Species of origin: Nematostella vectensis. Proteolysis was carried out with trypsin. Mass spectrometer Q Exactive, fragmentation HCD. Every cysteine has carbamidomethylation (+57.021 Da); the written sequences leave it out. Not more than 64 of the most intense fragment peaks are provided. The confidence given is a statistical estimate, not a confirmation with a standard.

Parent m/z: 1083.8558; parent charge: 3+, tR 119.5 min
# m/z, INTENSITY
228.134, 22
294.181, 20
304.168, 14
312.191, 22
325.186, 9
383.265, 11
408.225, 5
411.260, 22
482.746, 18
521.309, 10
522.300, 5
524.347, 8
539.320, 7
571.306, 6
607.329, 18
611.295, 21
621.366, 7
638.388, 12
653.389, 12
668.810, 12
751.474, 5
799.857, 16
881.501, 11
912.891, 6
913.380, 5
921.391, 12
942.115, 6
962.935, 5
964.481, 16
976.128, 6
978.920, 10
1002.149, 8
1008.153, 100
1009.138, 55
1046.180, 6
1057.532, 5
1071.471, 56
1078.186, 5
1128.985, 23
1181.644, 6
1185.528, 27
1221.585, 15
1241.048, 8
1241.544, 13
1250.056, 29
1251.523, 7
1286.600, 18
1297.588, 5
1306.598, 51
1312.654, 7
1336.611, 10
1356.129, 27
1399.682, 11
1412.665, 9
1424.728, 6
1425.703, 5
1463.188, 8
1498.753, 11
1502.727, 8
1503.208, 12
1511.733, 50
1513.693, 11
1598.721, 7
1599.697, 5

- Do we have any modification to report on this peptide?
  No, none.

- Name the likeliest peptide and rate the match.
  * NLPTLVLEIDGKDQDFDDAADIEDRFER - very high

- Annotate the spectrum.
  {"607.329": "y4", "304.168": "y4^2+", "964.481": "y7 +IED", "482.746": "y7^2+", "1221.585": "y10 +AAD", "611.295": "y10^2+", "1336.611": "y11 +D", "668.810": "y11^2+", "1598.721": "y13 +FD", "799.857": "y13^2+", "921.391": "y15^2+ +QD", "978.920": "y16^2+ +D", "1071.471": "y18^2+ +GK", "1128.985": "y19^2+ +D", "1185.528": "y20^2+ +I", "1250.056": "y21^2+ +E", "1306.598": "y22^2+ +L", "1356.129": "y23^2+ +V", "1412.665": "y24^2+ +L", "1463.188": "y25^2+ +T", "1511.733": "y26^2+ +P", "1008.153": "y26^3+", "228.134": "b2 +NL", "325.186": "b3 +P", "539.320": "b5 +TL", "638.388": "b6 +V", "751.474": "b7 +L", "912.891": "y15-17^2+", "1241.048": "y21-18^2+", "1241.544": "y21-17^2+", "1297.588": "y22-18^2+", "1502.727": "y26-18^2+", "1503.208": "y26-17^2+", "408.225": "b4-18", "521.309": "b5-18", "621.366": "b6-17", "1078.186": "precursor-17^3+", "294.181": "int(LPT-18)", "312.191": "int(LPT)", "411.260": "int(PTLV)", "524.347": "int(PTLVL)", "653.389": "int(PTLVLE)"}